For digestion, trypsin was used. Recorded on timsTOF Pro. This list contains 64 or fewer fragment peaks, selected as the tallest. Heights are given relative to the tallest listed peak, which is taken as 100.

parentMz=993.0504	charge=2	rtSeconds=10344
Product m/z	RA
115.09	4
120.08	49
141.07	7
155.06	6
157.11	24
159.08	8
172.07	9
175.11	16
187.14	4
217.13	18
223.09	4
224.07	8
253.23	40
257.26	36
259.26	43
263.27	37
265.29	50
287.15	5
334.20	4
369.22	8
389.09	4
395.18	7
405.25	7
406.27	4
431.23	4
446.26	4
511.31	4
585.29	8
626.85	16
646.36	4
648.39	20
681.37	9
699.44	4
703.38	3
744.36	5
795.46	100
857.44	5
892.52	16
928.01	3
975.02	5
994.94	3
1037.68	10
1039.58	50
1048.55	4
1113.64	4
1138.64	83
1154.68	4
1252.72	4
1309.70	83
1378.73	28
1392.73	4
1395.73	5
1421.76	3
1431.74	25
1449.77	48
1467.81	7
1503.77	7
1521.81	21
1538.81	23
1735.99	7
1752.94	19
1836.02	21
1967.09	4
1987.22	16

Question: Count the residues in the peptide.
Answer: It has 16 residues.

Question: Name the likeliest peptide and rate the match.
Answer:
1. [+304.2071]-TLEFPFVNGSAAITTL, high

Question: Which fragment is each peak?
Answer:
F immonium: 120.08
NG internal: 172.07
y_3: 334.20
b_1: 406.27
b_3: 648.39
b_4: 795.46
b_5: 892.52
b_6: 1039.58
b_7: 1138.64
b_9: 1309.70
b_10-H2O: 1378.73
b_11-H2O: 1449.77
b_12-NH3: 1521.81
b_12: 1538.81
b_14: 1752.94
b_15-H2O: 1836.02

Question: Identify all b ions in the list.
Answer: b1, b3, b4, b5, b6, b7, b9, b12 and b14.

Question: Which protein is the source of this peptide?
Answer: Structural maintenance of chromosomes flexible hinge domain-containing protein 1 (Smchd1, A0A9J7F898), residues 1557 to 1572 (shared; other genes: 2).

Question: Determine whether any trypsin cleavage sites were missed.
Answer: No missed sites.

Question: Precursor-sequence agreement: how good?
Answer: +1.0 ppm, based on a calculated m/z of 993.0494.